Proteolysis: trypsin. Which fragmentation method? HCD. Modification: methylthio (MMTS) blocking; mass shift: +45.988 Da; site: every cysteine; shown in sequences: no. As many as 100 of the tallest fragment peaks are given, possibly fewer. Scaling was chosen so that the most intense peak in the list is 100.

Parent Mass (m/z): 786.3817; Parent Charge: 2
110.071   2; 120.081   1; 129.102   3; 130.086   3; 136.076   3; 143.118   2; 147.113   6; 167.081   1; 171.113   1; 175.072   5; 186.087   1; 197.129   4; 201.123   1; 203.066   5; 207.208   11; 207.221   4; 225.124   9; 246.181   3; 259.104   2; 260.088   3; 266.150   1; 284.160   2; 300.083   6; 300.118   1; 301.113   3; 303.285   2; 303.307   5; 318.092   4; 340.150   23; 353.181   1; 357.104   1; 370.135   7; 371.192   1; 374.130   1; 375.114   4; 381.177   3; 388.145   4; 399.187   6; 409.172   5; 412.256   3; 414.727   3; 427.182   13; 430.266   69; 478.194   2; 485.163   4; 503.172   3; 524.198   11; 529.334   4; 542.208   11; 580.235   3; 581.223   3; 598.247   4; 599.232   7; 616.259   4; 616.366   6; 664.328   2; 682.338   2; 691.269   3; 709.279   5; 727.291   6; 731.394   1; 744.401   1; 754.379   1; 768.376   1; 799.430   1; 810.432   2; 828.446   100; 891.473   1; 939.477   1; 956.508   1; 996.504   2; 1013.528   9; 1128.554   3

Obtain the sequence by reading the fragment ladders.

The neutral mass is 1570.749 Da for the 2+ precursor at m/z 786.3817.

y ions: C-terminus first, starting mass water plus a proton (19.018):
y1 147.113: +128.095 = K
y2 246.181: +99.068 = V
y4 430.266: +184.085 = tentatively P + S, order unknown
y5 529.334: +99.068 = V
y6 616.366: +87.032 = S
y7 731.394: +115.028 = D
y8 828.446: +97.052 = P
y9 956.508: +128.062 = Q
y10 1013.528: +57.020 = G
y11 1128.554: +115.026 = D
The gap from the last y ion to the whole peptide (MH+) is 443.20, which corresponds to an open gap

Putting the steps together: <443.20>DGQPDSV<184.085>VK. This is not a full sequence.

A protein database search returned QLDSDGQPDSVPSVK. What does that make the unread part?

- QLDS: calculated 443.202, observed 443.20
- PS: calculated 184.085, observed 184.085
The whole peptide comes to 1570.747 Da, against 1570.749 measured.

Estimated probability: 0.99
Assigned peaks:
ion	m/z
y8	828.45
y4	430.27
b3-NH3	340.15
b4-NH3	427.18
b5-NH3	542.21
b2-NH3	225.12
y10	1013.53
b6-NH3	599.23
y1	147.11
y6	616.37
int(PDSV)	399.19
b7-NH3	727.29
int(DSD-H2O)	300.08
int(DS-CO)	175.07
int(DS)	203.07
int(DSDG)	375.11
int(VP)	197.13
int(DSD)	318.09
b6	616.26
b6-H2O	598.25
y5	529.33
int(SDGQ)	388.15
int(SDG)	260.09
y4-H2O	412.26
y11	1128.55
y1-H2O	129.10
y1-NH3	130.09
y2	246.18
y8++	414.73
int(DGQ)	301.11
y10-NH3	996.50
y8-H2O	810.43
int(SVP)	284.16
y7	731.39
int(GQ)	186.09
int(SVP-H2O)	266.15
y9	956.51
int(SVPS)	371.19
y9-NH3	939.48
int(PDS)	300.12